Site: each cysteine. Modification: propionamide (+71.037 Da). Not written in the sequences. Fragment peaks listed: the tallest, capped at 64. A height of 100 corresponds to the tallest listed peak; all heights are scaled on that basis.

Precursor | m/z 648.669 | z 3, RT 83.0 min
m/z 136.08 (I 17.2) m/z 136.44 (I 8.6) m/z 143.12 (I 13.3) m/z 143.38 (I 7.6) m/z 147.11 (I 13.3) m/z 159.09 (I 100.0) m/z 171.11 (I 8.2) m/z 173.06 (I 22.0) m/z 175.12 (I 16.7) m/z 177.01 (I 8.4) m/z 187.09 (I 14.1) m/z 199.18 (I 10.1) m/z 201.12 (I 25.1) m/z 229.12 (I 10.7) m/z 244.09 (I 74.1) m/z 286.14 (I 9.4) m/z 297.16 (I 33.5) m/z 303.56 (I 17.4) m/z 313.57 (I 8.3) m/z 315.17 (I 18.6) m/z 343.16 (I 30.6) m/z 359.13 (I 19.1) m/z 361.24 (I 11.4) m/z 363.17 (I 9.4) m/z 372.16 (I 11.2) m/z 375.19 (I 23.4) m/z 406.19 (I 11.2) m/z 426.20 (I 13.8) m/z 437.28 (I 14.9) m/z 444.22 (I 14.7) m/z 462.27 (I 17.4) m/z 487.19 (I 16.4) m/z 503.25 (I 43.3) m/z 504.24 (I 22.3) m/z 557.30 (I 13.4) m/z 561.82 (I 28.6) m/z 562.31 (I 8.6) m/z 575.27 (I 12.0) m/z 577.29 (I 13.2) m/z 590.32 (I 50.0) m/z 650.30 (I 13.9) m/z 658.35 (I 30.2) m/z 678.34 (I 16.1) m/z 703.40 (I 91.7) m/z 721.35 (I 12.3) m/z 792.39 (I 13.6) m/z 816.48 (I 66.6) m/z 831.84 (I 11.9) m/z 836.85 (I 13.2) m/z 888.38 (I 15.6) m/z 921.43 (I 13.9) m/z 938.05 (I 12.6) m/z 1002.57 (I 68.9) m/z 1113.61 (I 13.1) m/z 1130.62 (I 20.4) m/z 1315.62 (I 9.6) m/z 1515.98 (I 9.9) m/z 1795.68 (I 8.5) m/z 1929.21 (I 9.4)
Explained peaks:
- 159.09: Imm-W
- 703.40: y6
- 244.09: b3
- 1002.57: y8
- 816.48: y7
- 590.32: y5
- 343.16: b4
- 201.12: internal-ID-CO
- 173.06: b2
- 1130.62: y9
- 359.13: internal-DGW
- 315.17: a4
- 487.19: internal-DGWQ
- 557.30: y9-NH3²⁺
- 143.12: internal-AV-CO
- 147.11: y1
- 1113.61: y9-NH3
- 361.24: y3
- 372.16: internal-GWQ
- 229.12: internal-ID
- 286.14: internal-DAV
- 171.11: internal-AV
Assignment: GDAVIDGWQWLINDTLK [confident, 99%]
Molecular formula: C89H134N22O27
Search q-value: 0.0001
Protein match: Tubulin-specific chaperone D (TBCD, Q28205)
Residues: 703-719
Protein's organism: Bos taurus
Residues the ladder does not order: G1-D2, I5-W8, N13-D14, T15-L16

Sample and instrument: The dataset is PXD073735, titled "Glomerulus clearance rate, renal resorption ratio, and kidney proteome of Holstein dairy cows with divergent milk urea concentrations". The sample comes from Bos taurus. The sample: strain: German Holstein; material: kidney cortex and medulla; medium: total mixed ration, 15% crude protein. Peptides were produced with trypsin as the protease. What were the spectra measured on? Q Exactive HF.